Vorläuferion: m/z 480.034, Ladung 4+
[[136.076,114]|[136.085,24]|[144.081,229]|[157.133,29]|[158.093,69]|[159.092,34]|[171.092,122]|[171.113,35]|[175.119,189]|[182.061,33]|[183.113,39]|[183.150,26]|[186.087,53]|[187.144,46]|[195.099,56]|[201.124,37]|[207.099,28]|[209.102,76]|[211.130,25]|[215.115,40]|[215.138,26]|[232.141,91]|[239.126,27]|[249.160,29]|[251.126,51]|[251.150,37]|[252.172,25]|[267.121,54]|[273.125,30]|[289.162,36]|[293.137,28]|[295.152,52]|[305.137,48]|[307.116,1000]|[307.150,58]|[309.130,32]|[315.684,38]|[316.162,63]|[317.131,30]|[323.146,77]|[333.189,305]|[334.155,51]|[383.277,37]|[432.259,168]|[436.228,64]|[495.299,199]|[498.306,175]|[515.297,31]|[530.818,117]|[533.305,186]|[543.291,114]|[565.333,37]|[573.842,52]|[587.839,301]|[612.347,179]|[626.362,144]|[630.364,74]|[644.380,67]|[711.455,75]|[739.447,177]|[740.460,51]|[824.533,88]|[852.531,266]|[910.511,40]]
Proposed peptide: RLLDAGLLHANLPTVTGR
Conf.: almost certain, 99%
Molecular formula: C84H145N27O24
Theoretical neutral mass: 1916.0956 Da
Explained intensity: 58%
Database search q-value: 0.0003
Observed mass: 1916.107 Da
Order not shown by the fragments: R1-L3, A5-G6
Peak identities:
ion	m/z
y1	175.119
y2	232.141
y3	333.189
y4	432.259
y5	533.305
y6	630.364
y6 2+	315.684
b3	383.277
b4	498.306
b6	626.362
b7	739.447
b8	852.531
b9 2+	495.299
b10 2+	530.818
b11 2+	587.839
b12 2+	644.380
y1-NH3	158.093
y2-NH3	215.115
y3-NH3	316.162
y5-H2O	515.297
y6-H2O	612.347
y9-H2O	910.511
a7	711.455
a8	824.533
int(GL)	171.113
int(TV-H2O)	183.113
int(AN)	186.087
int(TV)	201.124
int(HA)	209.102
int(LH)	251.150
int(HAN)	323.146
int(LHAN)	436.228

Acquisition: Taxon: Nitrospira moscoviensis. Recorded for this sample: strain: M-1; genome: NZ_CP011801.1; material: cells; medium: NOB mineral salts medium with nitrite; setting: membrane bioreactor, steady state; extract: membrane protein fraction (DDM solubilised). Peptides were generated by digestion with trypsin. The instrument was Q Exactive.